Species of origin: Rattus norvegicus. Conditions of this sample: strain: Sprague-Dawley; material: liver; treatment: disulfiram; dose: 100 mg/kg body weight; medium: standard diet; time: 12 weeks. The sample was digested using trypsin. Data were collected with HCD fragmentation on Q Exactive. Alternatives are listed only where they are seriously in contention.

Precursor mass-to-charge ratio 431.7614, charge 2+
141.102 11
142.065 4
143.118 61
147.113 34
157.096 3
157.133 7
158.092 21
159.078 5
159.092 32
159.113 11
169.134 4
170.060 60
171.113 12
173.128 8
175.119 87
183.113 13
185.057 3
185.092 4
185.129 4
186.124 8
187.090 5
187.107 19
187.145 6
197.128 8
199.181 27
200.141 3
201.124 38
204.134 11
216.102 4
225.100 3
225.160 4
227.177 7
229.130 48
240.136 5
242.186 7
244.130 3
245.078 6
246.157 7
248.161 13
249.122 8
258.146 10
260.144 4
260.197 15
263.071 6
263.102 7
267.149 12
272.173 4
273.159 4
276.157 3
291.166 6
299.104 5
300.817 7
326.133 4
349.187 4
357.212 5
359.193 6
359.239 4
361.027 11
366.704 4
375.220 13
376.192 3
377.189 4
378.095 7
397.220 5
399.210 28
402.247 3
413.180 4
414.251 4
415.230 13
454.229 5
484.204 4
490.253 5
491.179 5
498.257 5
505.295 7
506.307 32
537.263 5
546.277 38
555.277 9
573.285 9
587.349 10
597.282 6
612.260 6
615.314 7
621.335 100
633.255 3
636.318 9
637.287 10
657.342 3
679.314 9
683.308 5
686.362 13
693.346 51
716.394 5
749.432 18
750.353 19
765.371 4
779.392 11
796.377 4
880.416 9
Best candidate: LKDFLAR [about even, 50%] or LKDFIAR [about even, 50%]
Observed mass: 861.508 Da
Identified fragments for the leading candidate: 621.335 -> y(5)+, 175.119 -> y(1)+, 229.130 -> y(2)-NH3+, 506.307 -> y(4)+, 158.092 -> y(1)-NH3+, 749.432 -> y(6)+, 375.220 -> y(6)++, 246.157 -> y(2)+, 242.186 -> b(2)+, 357.212 -> b(3)+, 359.239 -> y(3)+, 366.704 -> y(6)-NH3++, 225.160 -> b(2)-NH3+, 244.130 -> b(4)-NH3++